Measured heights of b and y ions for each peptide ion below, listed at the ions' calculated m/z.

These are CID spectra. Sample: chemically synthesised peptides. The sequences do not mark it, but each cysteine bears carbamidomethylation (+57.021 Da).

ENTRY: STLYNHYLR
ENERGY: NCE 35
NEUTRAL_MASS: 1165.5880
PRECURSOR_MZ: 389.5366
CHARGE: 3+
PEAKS
* 489.761 100 = y7(2+)
* 433.219 12 = y6(2+)
* 189.087 8 = b2
* 540.285 5 = y8(2+)
* 351.688 2 = y5(2+)
* 288.203 1 = y2
* 451.266 1 = y3

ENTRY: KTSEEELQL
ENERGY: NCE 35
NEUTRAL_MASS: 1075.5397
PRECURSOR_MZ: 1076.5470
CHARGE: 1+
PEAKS
* 945.452 100 = b8
* 817.394 78 = b7
* 704.310 23 = b6
* 575.267 8 = b5
* 948.452 3 = y8
* 446.225 2 = b4
* 847.404 2 = y7

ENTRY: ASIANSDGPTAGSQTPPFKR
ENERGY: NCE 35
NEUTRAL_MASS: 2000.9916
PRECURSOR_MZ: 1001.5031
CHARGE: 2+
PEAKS
* 1343.707 100 = y13
* 644.388 72 = y5
* 672.357 38 = y13(2+)
* 1017.548 36 = y9
* 745.436 19 = y6
* 659.299 17 = b7
* 1286.685 16 = y12
* 1088.585 15 = y10
* 985.458 14 = b11
* 960.526 13 = y8
* 830.408 12 = y16(2+)
* 773.386 10 = y15(2+)
* 922.469 9 = y18(2+)
* 1358.618 9 = b15
* 1458.734 9 = y14
* 865.926 8 = y17(2+)
* 873.494 8 = y7
* 547.335 7 = y4
* 544.273 6 = b6
* 643.846 6 = y12(2+)
* 914.421 6 = b10
* 965.984 5 = y19(2+)
* 1257.571 5 = b14
* 1659.808 5 = y16
* 457.241 3 = b5
* 544.796 3 = y10(2+)
* 813.374 3 = b9
* 1189.632 3 = y11
* 1545.766 3 = y15
* 1827.887 3 = b19
* 343.198 2 = b4
* 729.870 2 = y14(2+)
* 1042.480 2 = b12

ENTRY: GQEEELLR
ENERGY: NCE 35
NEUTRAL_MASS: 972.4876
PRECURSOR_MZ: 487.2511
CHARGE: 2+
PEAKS
* 788.415 100 = y6
* 659.372 36 = y5
* 186.087 27 = b2
* 288.203 17 = y2
* 530.330 17 = y4
* 799.383 17 = b7
* 175.119 12 = y1
* 315.130 12 = b3
* 401.287 12 = y3
* 686.299 10 = b6
* 444.173 6 = b4
* 573.215 5 = b5
* 458.740 2 = y7(2+)
* 394.711 1 = y6(2+)

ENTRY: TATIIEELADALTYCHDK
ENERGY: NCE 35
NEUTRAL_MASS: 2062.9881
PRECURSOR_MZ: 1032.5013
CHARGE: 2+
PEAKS
* 823.340 100 = y6
* 1193.526 99 = y10
* 1007.461 98 = y8
* 1122.488 92 = y9
* 722.293 63 = y5
* 936.424 46 = y7
* 1306.610 44 = y11
* 559.229 35 = y4
* 1564.695 34 = y13
* 1435.652 30 = y12
* 946.459 25 = y16(2+)
* 1128.578 21 = b11
* 1057.541 20 = b10
* 839.393 18 = y14(2+)
* 1677.779 16 = y14
* 871.477 14 = b8
* 895.935 14 = y15(2+)
* 942.514 12 = b9
* 399.199 10 = y3
* 758.393 9 = b7
* 1241.662 9 = b12
* 629.350 8 = b6
* 901.935 7 = b16(2+)
* 1342.710 6 = b13
* 387.224 5 = b4
* 500.308 5 = b5
* 782.851 5 = y13(2+)
* 959.449 5 = b17(2+)
* 981.977 5 = y17(2+)
* 1917.890 5 = b17
* 1802.863 4 = b16
* 1665.804 3 = b15
* 561.748 2 = y9(2+)
* 597.266 2 = y10(2+)
* 653.808 1 = y11(2+)
* 718.330 1 = y12(2+)
* 1505.773 1 = b14

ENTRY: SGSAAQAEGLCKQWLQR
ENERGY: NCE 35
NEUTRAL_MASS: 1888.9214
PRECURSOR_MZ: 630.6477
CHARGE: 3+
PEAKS
* 794.407 100 = y13(2+)
* 759.327 94 = b9
* 829.925 78 = y14(2+)
* 694.859 53 = y11(2+)
* 873.441 38 = y15(2+)
* 659.340 21 = y10(2+)
* 594.819 15 = y9(2+)
* 602.341 11 = y4
* 416.262 9 = y3
* 374.167 8 = b5
* 303.130 7 = b4
* 730.399 7 = y5
* 502.226 5 = b6
* 737.841 5 = b14(2+)
* 573.263 4 = b7
* 858.494 4 = y6
* 901.952 4 = y16(2+)
* 232.093 3 = b3
* 509.766 3 = y7(2+)
* 644.801 3 = b13(2+)
* 702.305 3 = b8
* 429.751 2 = y6(2+)
* 566.308 2 = y8(2+)
* 580.772 2 = b12(2+)
* 872.411 2 = b10
* 1032.442 2 = b11